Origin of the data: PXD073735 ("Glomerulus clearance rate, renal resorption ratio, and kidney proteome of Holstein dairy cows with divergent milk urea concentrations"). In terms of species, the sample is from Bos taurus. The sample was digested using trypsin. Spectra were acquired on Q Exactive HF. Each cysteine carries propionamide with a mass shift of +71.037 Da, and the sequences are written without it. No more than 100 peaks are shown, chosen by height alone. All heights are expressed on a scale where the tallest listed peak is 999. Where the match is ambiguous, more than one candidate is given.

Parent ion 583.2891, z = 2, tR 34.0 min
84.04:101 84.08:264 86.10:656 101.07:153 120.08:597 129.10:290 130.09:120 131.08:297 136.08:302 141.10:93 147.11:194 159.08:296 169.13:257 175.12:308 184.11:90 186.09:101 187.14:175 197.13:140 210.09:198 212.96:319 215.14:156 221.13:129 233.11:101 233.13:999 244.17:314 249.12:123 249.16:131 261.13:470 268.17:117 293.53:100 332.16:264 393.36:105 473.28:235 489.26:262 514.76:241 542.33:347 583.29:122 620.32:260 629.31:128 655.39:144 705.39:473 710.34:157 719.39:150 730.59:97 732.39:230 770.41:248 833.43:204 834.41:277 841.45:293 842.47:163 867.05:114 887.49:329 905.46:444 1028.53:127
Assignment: M(ox)LADVM(ox)GQLR
ID confidence: 99%
PTMs: oxidation on M1 and oxidation on M6 | Formula: C47H84N14O16S2 | Error: +0.5 ppm | Matched intensity: 40% | From protein: Tetratricopeptide repeat protein 36 (TTC36, Q3SZV0) | Organism: Bos taurus | Precursor neutral mass: 1164.564 Da
Fragment ions: 175.12 y1+, 473.28 y4+, 620.32 y5+, 719.39 y6+, 834.41 y7+, 905.46 y8+, 261.13 b2+, 332.16 b3+, 770.41 y7-CH4SO+, 841.45 y8-CH4SO+, 197.13 b2-CH4SO+, 268.17 b3-CH4SO+, 233.13 a2+, 583.29 p++, 84.04 imm Q-NH3, 86.10 imm L/I, 101.07 imm Q